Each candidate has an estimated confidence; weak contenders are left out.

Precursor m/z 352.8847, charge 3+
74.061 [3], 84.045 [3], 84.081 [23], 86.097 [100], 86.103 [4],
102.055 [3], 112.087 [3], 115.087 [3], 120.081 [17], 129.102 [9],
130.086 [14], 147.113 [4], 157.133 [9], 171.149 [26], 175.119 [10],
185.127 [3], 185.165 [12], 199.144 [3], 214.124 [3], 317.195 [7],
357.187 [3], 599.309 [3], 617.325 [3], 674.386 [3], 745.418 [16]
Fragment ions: 74.061 = y1 2+; 84.045 = E-H2O immonium; 84.081 = K-NH3 immonium; 86.097 = L/I immonium; 102.055 = E immonium; 112.087 = R-NH3 immonium; 129.102 = y1-H2O; 130.086 = y1-NH3; 147.113 = y1; 157.133 = int. LA-CO; 171.149 = a2; 185.127 = int. LA; 199.144 = b2; 357.187 = int. AER; 674.386 = y5; 745.418 = y6
Likeliest peptide: VVLAERLEK - 98%
Modifications: none
Chemical formula: C47H85N13O14
Calculated mass: 1055.6339 Da
Precursor error: -1.5 ppm
Matched intensity: 78%
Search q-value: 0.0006
Precursor neutral mass: 1055.632 Da
Order not shown by the fragments: E5-E8

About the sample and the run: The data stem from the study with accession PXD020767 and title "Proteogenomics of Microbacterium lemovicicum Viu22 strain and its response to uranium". The specimen is from Microbacterium sp. LEw-1055. Recorded for this sample: strain: Viu22. The proteins were cleaved with trypsin. Analysis was carried out on Q Exactive HF.